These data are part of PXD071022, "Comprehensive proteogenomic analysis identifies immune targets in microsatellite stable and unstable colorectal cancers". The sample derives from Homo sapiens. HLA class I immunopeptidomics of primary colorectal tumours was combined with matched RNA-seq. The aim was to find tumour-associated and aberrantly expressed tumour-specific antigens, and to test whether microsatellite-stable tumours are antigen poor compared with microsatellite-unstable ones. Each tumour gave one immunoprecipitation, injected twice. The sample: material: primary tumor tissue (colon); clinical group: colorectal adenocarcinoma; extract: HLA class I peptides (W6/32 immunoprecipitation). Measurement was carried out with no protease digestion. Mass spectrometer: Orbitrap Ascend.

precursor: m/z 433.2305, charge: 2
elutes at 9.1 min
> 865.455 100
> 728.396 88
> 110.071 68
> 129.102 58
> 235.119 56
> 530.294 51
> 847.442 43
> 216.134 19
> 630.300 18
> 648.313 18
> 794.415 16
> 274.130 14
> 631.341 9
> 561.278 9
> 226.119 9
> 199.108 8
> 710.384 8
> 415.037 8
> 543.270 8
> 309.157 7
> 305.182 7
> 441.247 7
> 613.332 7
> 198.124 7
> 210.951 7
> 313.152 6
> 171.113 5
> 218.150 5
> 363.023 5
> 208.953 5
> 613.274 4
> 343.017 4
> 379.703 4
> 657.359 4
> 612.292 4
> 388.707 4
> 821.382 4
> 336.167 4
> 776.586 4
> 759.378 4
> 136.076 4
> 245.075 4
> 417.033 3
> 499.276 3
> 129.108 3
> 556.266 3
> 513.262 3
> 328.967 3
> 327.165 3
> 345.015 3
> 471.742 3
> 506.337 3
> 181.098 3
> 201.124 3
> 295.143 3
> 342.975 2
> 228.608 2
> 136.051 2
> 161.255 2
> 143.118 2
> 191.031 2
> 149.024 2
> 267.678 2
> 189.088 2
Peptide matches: {"HPTPQSKA": "very strong, 99%"}
Calculated monoisotopic mass: 864.4454 Da
Backbone bonds with an ion: 6 of 7
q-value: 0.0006
Taxon: Homo sapiens
Measured neutral mass: 864.446 Da
Order not fixed by the main ion series: P4-Q5
Peak assignments: imm H (110.071) | int. PT-28 (171.113) | int. PT-18 (181.098) | int. PQ-28 (198.124) | int. PT (199.108) | y2-17 (201.124) | int. SK (216.134) | y2 (218.150) | int. PQ (226.119) | b2 (235.119) | int. PQS-18 (295.143) | y3 (305.182) | int. TPQ-18 (309.157) | int. PQS (313.152) | int. TPQ (327.165) | b3 (336.167) | b7-18^2 (379.703) | b7^2 (388.707) | int. PQSK (441.247) | y5-17 (513.262) | y5 (530.294) | b5-18 (543.270) | b5 (561.278) | y6-18 (613.332) | b6-18 (630.300) | y6 (631.341) | b6 (648.313) | y7-18 (710.384) | y7 (728.396) | b7-17 (759.378) | p (865.455)